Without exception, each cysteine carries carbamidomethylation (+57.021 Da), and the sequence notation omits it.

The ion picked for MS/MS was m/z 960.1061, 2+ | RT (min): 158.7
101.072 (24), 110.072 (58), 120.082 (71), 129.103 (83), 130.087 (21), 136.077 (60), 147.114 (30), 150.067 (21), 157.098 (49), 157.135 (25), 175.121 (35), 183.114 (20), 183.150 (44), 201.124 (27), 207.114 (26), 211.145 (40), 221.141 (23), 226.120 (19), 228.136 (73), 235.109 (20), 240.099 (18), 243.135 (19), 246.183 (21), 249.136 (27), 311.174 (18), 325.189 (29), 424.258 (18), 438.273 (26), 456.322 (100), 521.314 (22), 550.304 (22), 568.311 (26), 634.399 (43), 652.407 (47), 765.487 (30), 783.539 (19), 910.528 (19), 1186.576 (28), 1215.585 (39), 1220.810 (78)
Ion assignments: y1+ at 147.114, y2+ at 246.183, y4+ at 456.322, y7+ at 783.539, y11+ at 1220.810, b2+ at 157.098, b3+ at 228.136, y1-NH3+ at 130.087, b7-H2O+ at 568.311, a2+ at 129.103, PIN internal at 325.189, IPIN internal at 438.273, PINITI internal at 652.407
First choice: GVAIGSTIPINITIIPIVK
ID confidence: highly likely, 90%
Chemical formula: C90H159N21O24; Bonds covered: 7 of 18; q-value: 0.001; Species: Candida albicans

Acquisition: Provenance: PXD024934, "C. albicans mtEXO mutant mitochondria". The sample derives from Candida albicans. Digested with trypsin. Note that the data were acquired on LTQ Orbitrap Elite with HCD fragmentation.